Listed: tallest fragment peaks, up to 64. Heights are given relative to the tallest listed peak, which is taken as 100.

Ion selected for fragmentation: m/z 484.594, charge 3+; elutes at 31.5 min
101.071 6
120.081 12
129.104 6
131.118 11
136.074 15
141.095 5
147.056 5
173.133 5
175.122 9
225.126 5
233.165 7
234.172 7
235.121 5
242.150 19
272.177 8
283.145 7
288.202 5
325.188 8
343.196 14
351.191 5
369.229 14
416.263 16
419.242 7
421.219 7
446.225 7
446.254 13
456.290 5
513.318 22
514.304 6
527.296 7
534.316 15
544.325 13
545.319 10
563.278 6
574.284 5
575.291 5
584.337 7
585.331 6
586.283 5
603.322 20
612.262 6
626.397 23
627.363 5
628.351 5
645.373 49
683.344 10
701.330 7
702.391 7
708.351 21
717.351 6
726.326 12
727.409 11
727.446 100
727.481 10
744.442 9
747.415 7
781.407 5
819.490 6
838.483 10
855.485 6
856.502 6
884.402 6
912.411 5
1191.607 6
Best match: SPHVLC(pam)VTQQLR
Posterior probability: 0.75
Annotated peaks: 175.122 (y1 +R) | 288.202 (y2 +L) | 416.263 (y3 +Q) | 544.325 (y4 +Q) | 645.373 (y5 +T) | 744.442 (y6 +V) | 421.219 (b4) | 708.351 (b6 +LC(pam)) | 527.296 (y4-NH3) | 627.363 (y5-H2O) | 628.351 (y5-NH3) | 727.409 (y6-NH3) | 574.284 (b10-NH3^2+) | 101.071 (imm Q)

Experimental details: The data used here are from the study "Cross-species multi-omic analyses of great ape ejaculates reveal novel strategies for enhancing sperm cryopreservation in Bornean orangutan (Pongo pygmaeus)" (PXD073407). Species in the dataset: Pan troglodytes and Pongo pygmaeus. Recorded for this sample: material: sperm cells. Enzymatic digestion was performed using trypsin. MS/MS acquired on Orbitrap Fusion.